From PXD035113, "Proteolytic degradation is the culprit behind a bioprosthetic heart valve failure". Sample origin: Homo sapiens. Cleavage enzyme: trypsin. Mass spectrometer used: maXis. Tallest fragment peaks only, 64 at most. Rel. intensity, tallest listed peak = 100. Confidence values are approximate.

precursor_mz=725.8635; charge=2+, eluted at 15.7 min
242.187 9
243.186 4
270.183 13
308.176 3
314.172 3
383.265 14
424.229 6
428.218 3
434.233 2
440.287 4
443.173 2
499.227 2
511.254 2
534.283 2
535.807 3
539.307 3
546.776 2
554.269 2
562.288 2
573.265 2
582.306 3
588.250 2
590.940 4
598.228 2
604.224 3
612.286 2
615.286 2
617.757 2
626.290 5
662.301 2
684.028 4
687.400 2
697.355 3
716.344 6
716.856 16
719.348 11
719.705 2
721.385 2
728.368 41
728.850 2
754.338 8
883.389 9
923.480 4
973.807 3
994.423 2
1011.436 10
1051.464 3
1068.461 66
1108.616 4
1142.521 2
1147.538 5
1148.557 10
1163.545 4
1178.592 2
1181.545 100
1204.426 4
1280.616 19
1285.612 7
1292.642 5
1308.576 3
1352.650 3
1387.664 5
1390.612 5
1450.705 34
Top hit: [Carbamidomethyl]-IVLGQEQDSYGGK
Assignment confidence: fairly high
Elemental formula: C62H99N17O23 | Monoisotopic mass: 1449.7100 Da | Mass error: +1.7 ppm | Intensity explained: 55% | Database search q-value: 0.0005 | Protein match: Serum amyloid P-component (APCS, P02743) | Residues: 150-162 | Protein's organism: Homo sapiens | Order not fixed by the main ion series: S9-K13
Peak assignments:
mz,ion
242.187,a2
270.183,b2
383.265,b3
428.218,LGQE internal
440.287,b4
511.254,y5
626.290,y6
716.856,parent-18^2+
754.338,y7
883.389,y8
994.423,y9-17
1011.436,y9
1068.461,y10
1163.545,y11-18
1181.545,y11
1280.616,y12